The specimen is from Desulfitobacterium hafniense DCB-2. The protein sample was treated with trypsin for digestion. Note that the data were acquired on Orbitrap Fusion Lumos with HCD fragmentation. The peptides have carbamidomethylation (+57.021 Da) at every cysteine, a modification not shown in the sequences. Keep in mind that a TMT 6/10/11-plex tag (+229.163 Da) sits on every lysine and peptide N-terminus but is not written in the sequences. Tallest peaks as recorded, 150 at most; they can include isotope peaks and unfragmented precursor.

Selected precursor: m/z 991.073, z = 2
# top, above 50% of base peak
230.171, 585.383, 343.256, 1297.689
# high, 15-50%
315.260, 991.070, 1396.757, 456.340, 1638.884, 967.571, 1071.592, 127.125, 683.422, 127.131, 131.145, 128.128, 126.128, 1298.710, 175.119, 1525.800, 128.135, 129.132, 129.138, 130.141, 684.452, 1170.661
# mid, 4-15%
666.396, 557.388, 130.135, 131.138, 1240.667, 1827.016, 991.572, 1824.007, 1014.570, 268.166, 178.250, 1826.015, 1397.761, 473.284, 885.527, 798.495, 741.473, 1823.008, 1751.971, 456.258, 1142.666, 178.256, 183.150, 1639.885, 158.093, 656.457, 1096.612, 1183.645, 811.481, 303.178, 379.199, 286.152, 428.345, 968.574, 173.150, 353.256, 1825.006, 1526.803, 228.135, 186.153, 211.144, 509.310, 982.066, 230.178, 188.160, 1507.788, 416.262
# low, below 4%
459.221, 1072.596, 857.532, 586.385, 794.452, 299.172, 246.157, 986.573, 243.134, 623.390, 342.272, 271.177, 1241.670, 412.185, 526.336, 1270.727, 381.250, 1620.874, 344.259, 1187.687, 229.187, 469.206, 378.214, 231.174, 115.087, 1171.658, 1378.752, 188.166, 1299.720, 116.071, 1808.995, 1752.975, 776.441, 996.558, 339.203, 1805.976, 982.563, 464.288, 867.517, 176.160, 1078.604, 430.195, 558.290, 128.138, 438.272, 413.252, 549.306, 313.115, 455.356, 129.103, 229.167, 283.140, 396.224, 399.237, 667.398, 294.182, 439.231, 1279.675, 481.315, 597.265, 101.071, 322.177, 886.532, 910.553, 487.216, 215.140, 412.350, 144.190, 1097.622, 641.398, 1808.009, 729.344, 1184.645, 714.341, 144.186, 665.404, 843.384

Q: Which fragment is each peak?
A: 175.119 (y1), 246.157 (y2), 303.178 (y3), 416.262 (y4), 473.284 (y5), 683.422 (y7), 811.481 (y8), 910.553 (y9), 967.571 (y10), 1096.612 (y11), 1183.645 (y12), 1240.667 (y13), 1297.689 (y14), 1396.757 (y15), 1525.800 (y16), 1638.884 (y17), 343.256 (b1), 456.340 (b2), 585.383 (b3), 684.452 (b4), 741.473 (b5), 798.495 (b6), 885.527 (b7), 1014.570 (b8), 1071.592 (b9), 1170.661 (b10), 1298.710 (b11), 158.093 (y1-NH3), 286.152 (y3-NH3), 399.237 (y4-NH3), 456.258 (y5-NH3), 666.396 (y7-NH3), 794.452 (y8-NH3), 1078.604 (y11-H2O), 1279.675 (y14-H2O), 1507.788 (y16-H2O), 1620.874 (y17-H2O), 867.517 (b7-H2O), 996.558 (b8-H2O), 1378.752 (b12-NH3), 315.260 (a1), 428.345 (a2), 557.388 (a3), 656.457 (a4), 857.532 (a7), 986.573 (a8), 1142.666 (a10), 1270.727 (a11), 982.066 (prec-H2O 2+), 991.070 (prec 2+), 183.150 (internal PI-CO), 211.144 (internal PI), 215.140 (internal LE-CO), 228.135 (internal VQ), 243.134 (internal LE), 268.166 (internal PIG), 299.172 (internal GLGA), 339.203 (internal QPI), 381.250 (internal PIGL), 396.224 (internal QPIG), 438.272 (internal VQPI), 509.310 (internal PIGLGA), 101.071 (imm Q), 230.171 (intact tag), 126.128 (tag reporter), 127.125 (tag reporter), 127.131 (tag reporter), 128.128 (tag reporter), 128.135 (tag reporter), 128.138 (tag reporter), 129.132 (tag reporter), 129.138 (tag reporter), 130.135 (tag reporter), 130.141 (tag reporter), 131.138 (tag reporter), 131.145 (tag reporter), 231.174 (intact tag M+1), 344.259 (b1 M+1), 586.385 (b3 M+1), 667.398 (y7-NH3 M+1), 886.532 (b7 M+1), 968.574 (y10 M+1), 982.563 (prec-H2O 2+ M+1), 991.572 (prec 2+ M+1), 1072.596 (b9 M+1), 1097.622 (y11 M+1), 1171.658 (b10 M+1), 1184.645 (y12 M+1), 1241.670 (y13 M+1), 1299.720 (b11 M+1), 1397.761 (y15 M+1), 1526.803 (y16 M+1), 1639.885 (y17 M+1)

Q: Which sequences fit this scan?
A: ILEVGGSEGVQPIGLGAR (99%)

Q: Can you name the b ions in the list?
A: b1, b2, b3, b4, b5, b6, b7, b8, b9, b10 and b11.